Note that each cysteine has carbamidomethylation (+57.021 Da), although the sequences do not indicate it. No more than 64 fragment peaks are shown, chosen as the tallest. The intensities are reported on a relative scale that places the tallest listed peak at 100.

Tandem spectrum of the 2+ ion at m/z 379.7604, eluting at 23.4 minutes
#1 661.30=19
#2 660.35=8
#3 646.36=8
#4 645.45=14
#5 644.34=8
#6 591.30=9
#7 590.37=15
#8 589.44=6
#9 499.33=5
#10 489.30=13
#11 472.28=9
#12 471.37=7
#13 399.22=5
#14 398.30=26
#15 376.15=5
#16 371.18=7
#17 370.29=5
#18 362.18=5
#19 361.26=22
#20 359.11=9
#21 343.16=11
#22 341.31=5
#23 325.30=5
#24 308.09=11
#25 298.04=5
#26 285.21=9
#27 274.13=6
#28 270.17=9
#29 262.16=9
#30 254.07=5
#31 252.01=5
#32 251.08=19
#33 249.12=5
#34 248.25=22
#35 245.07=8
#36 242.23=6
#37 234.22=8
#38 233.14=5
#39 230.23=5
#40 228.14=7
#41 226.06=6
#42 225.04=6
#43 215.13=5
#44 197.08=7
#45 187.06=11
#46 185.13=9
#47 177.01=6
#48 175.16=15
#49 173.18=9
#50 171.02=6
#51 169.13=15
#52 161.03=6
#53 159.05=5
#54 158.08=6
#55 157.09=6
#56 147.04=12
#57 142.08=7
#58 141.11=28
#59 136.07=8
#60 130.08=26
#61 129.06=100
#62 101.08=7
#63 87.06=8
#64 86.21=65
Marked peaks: [(147.04, "y1 +K"), (248.25, "y2 +T"), (361.26, "y3 +L"), (489.30, "y4 +K"), (645.45, "y6 +GV"), (270.17, "b3 +LGV"), (398.30, "b4 +K"), (129.06, "y1-H2O"), (230.23, "y2-H2O"), (471.37, "y4-H2O"), (242.23, "a3"), (370.29, "a4"), (362.18, "y3+i"), (399.22, "b4+i"), (646.36, "y6+i")]
Candidate peptides:
1. LGVKLTK (0.98)
Mods: none
Explained intensity: 35%
Bond coverage: 5 of 6
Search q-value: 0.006
Source protein: Adenosylhomocysteinase (CHLRE_03g204250v5, A8IXE0)
Taxon: Chlamydomonas reinhardtii
Observed mass: 757.506 Da

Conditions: Sample origin: Chlamydomonas reinhardtii. Conditions of this sample: material: cells; genotype: expressing Venus-3xFLAG-tagged chloroplast protein; treatment: anti-FLAG affinity purification; medium: TP medium, air bubbling, 150 umol photons m-2 s-1 light; extract: FLAG pull-down eluate, in-gel tryptic digest. Digestion was done with trypsin. Spectra were acquired on Orbitrap Fusion Lumos. Expect fragment mass errors of up to 0.5 m/z.